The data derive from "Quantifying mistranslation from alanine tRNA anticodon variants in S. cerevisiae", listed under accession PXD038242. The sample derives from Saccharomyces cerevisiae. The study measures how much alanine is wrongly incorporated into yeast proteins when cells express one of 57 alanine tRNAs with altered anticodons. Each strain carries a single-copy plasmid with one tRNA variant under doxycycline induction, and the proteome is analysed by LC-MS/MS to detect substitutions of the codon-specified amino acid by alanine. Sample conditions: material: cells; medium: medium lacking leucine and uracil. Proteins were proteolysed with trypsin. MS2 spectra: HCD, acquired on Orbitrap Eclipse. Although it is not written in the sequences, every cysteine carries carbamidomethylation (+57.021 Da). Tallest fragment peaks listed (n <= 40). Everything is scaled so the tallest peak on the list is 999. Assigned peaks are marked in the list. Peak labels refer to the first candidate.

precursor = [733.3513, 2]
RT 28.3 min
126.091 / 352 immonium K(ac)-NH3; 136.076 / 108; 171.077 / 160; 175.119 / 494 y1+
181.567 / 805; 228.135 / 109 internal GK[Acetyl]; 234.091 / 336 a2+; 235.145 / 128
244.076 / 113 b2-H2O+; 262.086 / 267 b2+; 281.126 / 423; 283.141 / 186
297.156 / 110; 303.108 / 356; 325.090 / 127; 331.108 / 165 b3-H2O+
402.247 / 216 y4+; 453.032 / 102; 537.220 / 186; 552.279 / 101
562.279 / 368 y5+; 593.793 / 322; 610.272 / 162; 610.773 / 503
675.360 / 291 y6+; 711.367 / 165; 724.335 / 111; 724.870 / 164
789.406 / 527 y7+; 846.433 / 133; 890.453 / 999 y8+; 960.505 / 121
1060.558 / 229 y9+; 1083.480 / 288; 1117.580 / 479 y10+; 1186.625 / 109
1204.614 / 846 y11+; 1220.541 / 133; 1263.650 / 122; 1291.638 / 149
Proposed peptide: CTSGK[Acetyl]TNLCGAVR
Confidence in the match: firm
PTMs: acetylation on K5; Calculated mass: 1464.6813 Da; Backbone bonds with an ion: 9 of 12; Source protein: S-(hydroxymethyl)glutathione dehydrogenase (SFA1, P32771); Position in protein: 107-119; Termini: one end was not made by the enzyme; Order not fixed by the main ion series: C1-T2, G10-V12